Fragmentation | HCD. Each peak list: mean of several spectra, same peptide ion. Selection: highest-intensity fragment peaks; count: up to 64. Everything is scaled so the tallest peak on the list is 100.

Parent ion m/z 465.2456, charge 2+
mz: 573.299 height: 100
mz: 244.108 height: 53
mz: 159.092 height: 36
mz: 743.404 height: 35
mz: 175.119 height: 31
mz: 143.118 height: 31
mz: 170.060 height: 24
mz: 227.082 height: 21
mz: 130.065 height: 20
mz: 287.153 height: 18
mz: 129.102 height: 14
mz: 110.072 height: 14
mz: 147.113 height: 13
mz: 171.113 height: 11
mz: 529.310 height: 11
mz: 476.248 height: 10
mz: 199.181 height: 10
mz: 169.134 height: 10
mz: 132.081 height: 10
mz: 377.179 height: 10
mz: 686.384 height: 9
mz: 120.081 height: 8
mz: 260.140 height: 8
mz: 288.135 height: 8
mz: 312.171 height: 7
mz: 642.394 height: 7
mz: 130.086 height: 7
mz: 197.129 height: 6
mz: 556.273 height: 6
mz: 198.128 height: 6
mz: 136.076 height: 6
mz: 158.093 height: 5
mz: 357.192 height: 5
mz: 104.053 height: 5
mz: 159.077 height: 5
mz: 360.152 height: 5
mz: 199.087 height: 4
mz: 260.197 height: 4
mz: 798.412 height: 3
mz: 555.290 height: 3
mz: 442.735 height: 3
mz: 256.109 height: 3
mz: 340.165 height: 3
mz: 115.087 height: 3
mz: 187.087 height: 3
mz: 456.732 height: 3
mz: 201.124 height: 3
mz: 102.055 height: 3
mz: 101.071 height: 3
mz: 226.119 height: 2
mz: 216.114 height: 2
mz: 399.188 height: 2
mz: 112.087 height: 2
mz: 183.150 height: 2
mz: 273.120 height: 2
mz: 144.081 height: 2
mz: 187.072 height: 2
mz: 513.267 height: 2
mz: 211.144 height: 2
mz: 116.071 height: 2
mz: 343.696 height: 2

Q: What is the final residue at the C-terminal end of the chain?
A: R, arginine.

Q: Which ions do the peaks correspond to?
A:
112.087	R-17 immonium
143.118	internal GL-28
158.093	y1-17
159.092	W immonium
169.134	internal PV-28
171.113	internal GL
175.119	y1
183.150	internal LP-28
197.129	internal PV
211.144	internal LP
216.114	a2
244.108	b2
273.120	y2-17
287.153	y5^2
343.696	y6^2
357.192	b3
360.152	y3-17
377.179	y3
399.188	internal PVSD
456.732	parent-17^2
476.248	y4
555.290	y5-18
556.273	y5-17
573.299	y5
686.384	y6
743.404	y7

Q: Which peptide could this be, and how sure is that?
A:
* WGLPVSDR (confidence 99%)

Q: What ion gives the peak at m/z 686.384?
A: The annotation at m/z 686.384 is y6, which stands for the last 6 residues (LPVSDR), charge 1+.